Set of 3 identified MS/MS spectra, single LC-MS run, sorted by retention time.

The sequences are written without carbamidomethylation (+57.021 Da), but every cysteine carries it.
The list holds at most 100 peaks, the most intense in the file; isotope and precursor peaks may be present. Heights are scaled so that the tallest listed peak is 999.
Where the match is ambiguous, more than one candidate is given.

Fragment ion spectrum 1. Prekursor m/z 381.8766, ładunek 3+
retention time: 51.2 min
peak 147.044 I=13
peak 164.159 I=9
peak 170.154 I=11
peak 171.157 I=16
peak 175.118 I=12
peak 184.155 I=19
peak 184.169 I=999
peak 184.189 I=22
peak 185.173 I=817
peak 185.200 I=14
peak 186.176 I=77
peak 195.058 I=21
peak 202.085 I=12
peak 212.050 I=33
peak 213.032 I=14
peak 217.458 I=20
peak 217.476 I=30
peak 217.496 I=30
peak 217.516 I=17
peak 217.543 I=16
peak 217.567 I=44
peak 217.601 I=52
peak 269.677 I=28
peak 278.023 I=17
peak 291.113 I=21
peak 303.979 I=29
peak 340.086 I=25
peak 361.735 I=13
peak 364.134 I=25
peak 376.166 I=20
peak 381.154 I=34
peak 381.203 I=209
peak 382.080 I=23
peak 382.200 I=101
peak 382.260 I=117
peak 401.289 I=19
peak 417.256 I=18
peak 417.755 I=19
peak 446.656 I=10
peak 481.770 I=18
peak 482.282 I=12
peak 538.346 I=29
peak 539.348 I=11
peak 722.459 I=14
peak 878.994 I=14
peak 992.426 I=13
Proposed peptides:
#1 YEEAIHLIR (90%)
Chemical formula: C52H82N14O15
Theoretical neutral mass: 1142.6084 Da
Intensity explained: 6%
Residues the ladder does not order: Y1-E3, A4-I5
Peaks accounted for:
| m/z | ion |
|---|---|
| 175.118 | y_1 |
| 269.677 | y_4^2 |
| 361.735 | y_6^2 |
| 401.289 | y_3 |
| 417.256 | y_7-H2O^2 |
| 417.755 | y_7-H2O^2+i |
| 481.770 | y_8-H2O^2 |
| 538.346 | y_4 |
| 539.348 | y_4+i |
| 722.459 | y_6 |

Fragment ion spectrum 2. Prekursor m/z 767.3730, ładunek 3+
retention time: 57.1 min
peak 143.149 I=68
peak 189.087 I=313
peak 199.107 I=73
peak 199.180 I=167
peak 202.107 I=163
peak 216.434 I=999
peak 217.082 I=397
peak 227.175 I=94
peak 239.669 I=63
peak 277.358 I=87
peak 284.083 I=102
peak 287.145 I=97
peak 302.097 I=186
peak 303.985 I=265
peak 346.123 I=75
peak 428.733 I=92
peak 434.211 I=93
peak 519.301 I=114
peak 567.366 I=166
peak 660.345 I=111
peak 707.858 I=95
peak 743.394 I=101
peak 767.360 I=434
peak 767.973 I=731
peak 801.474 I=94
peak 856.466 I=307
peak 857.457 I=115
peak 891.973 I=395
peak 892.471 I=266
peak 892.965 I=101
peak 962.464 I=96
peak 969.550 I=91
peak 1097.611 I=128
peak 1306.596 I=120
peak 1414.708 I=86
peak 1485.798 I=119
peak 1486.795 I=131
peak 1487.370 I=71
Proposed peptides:
#1 SEEGDPTVATDTGALPVHYAAAK (90%)
Chemical formula: C99H154N26O37
Theoretical neutral mass: 2299.0968 Da
Intensity explained: 35%
Residues the ladder does not order: S1-E2, G4-D5, P6-V8, A9-T12, G13-A14, P16-V17, H18-K23
Peaks accounted for:
| m/z | ion |
|---|---|
| 189.087 | a_2 |
| 199.107 | internal PT |
| 217.082 | b_2 |
| 302.097 | internal EGD |
| 346.123 | b_3 |
| 428.733 | y_8^2 |
| 660.345 | y_6 |
| 743.394 | y_15^2 |
| 856.466 | y_8 |
| 891.973 | y_18^2 |
| 892.471 | y_18^2+i |
| 969.550 | y_9 |
| 1097.611 | y_11 |

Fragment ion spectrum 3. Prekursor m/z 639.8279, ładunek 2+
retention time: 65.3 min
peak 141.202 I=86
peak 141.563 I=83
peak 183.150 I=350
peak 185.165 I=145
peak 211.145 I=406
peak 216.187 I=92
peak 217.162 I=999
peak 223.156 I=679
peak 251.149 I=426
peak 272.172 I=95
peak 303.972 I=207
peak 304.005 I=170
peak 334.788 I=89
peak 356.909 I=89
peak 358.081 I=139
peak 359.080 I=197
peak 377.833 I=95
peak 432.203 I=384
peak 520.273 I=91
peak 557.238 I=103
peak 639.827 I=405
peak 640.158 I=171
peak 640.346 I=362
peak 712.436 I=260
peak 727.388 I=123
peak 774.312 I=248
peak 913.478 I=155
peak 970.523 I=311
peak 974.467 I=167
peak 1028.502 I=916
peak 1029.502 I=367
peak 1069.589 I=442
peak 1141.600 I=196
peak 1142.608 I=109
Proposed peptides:
#1 HIDSVIEFYR (90%)
Chemical formula: C59H87N15O17
Theoretical neutral mass: 1277.6404 Da
Intensity explained: 37%
Residues the ladder does not order: S4-V5, I6-R10
Peaks accounted for:
| m/z | ion |
|---|---|
| 223.156 | a_2 |
| 251.149 | b_2 |
| 639.827 | parent^2 |
| 727.388 | y_5 |
| 913.478 | y_7 |
| 1028.502 | y_8 |
| 1029.502 | y_8+i |
| 1141.600 | y_9 |
| 1142.608 | y_9+i |

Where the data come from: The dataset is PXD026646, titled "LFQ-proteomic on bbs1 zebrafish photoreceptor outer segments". The sample comes from Danio rerio. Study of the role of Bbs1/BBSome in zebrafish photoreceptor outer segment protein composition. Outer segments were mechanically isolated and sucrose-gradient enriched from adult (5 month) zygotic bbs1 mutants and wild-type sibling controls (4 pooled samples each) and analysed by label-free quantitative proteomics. Recorded for this sample: material: photoreceptor outer segments (retina); genotype: wild type sibling; time: adult, 5 months; extract: sucrose gradient enriched outer segments. Proteins were cut into peptides with trypsin. Fragment spectra were generated by HCD and measured on Q Exactive HF.